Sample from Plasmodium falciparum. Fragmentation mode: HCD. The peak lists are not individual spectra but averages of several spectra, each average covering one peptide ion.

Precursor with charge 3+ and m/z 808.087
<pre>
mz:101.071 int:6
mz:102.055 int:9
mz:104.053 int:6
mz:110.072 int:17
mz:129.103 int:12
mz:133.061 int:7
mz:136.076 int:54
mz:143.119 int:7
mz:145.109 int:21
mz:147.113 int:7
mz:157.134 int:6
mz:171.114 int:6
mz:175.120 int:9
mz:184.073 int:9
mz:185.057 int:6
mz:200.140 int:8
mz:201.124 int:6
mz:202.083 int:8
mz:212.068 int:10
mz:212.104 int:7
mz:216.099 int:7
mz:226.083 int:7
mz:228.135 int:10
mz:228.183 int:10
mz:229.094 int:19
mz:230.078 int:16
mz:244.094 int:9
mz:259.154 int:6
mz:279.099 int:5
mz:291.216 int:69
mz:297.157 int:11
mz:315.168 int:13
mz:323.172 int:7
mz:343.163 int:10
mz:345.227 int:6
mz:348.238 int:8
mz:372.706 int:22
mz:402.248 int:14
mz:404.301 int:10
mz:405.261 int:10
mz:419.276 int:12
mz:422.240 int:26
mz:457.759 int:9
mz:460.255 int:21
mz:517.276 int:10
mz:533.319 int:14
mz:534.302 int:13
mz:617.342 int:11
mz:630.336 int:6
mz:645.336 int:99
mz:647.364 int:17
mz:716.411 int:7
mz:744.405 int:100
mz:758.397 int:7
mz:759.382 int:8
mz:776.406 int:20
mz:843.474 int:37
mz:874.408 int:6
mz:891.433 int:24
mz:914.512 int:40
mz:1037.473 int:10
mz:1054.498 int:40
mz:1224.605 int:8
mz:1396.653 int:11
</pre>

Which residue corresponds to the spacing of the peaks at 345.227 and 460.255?
Observed difference: 115.028. Matching residue: aspartate (D). Residue mass: 115.027.

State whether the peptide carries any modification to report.
Yes: an iTRAQ 4-plex tag on the N-terminus and an iTRAQ 4-plex tag on K20.

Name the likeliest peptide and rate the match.
[iTRAQ4plex]-VTDGQVVAIGNGIYDENNQK[iTRAQ4plex] (confident, 99%)

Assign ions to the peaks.
101.071: imm. Q | 102.055: imm. E | 136.076: imm. Y | 143.119: int(VA-CO) | 145.109: tag ion | 171.114: int(VA) | 200.140: int(QV-CO) | 216.099: int(EN-CO) | 226.083: int(EN-H2O) | 228.135: int(QV) | 229.094: int(NN) | 244.094: int(EN) | 279.099: int(YD) | 291.216: y1 | 345.227: b2 | 402.248: y2-NH3 | 419.276: y2 | 460.255: b3 | 517.276: b4 | 533.319: y3 | 617.342: a5 | 630.336: y4-NH3 | 645.336: b5 | 647.364: y4 | 716.411: a6 | 744.405: b6 | 758.397: y5-H2O | 759.382: y5-NH3 | 776.406: y5 | 843.474: b7 | 874.408: y6-NH3 | 891.433: y6 | 914.512: b8 | 1037.473: y7-NH3 | 1054.498: y7 | 1224.605: y9

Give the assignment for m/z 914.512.
m/z 914.512 is identified as b8, representing the first 8 residues (VTDGQVVA), charge 1+.

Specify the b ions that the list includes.
b2, b3, b4, b5, b6, b7 and b8.

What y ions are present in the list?
y1, y2, y3, y4, y5, y6, y7 and y9.